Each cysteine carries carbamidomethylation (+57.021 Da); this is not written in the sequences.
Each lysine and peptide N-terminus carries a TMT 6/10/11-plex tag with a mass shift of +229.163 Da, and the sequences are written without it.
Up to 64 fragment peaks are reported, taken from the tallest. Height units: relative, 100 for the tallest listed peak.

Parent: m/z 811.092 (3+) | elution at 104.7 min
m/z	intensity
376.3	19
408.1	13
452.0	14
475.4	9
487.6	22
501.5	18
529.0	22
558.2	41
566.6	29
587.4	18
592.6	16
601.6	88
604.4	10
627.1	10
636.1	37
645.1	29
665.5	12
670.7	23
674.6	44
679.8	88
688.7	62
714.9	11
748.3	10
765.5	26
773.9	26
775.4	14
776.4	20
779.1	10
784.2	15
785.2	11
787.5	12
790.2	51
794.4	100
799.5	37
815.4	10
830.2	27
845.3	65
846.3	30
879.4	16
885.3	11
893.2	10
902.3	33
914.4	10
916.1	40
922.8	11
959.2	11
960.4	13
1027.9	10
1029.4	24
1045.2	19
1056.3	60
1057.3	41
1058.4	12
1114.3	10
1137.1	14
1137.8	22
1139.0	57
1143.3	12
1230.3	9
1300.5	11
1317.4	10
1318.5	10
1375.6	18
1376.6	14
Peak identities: 748.3 is y6 | 845.3 is y7 +P | 959.2 is y8 +N | 1056.3 is y9 +P | 529.0 is y9^2 | 1143.3 is y10 +S | 1230.3 is y11 +S | 1317.4 is y12 +S | 765.5 is y14^2 +VL | 1045.2 is y18^2 | 558.2 is b7^2 | 645.1 is b9^2 +SS | 1375.6 is b10 +S | 688.7 is b10^2 | 794.4 is b12^2 +PN | 916.1 is b14^2 +PF | 1029.4 is b16^2 +PE | 885.3 is b5-NH3 | 902.3 is b5 or y16^2 | 846.3 is y7 M+1 | 1057.3 is y9 M+1 | 1318.5 is y12 M+1 | 1376.6 is b10 M+1
Best candidate: LRENCVLSSSPNPFPEISR
Estimated probability: 99%
Formula: C102[13C]4H172N29[15N]O33S; Theoretical neutral mass: 2430.2528 Da; Bonds covered: 11 of 18; From protein: Zinc finger protein 8 (ZNF8, P17098); Location: 178-196

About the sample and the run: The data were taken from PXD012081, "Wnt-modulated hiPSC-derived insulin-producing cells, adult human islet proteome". This one is from Homo sapiens. Conditions of this sample: run type: fraction series; material: hiPSC-derived pancreatic endocrine cells and adult pancreatic islets (mixed in TMT pool); extract: basic pH reversed-phase peptide fraction. Digestion was done with trypsin. Instrument: Orbitrap Fusion (fragmentation by CID). Expect fragment mass errors of up to 0.5 m/z.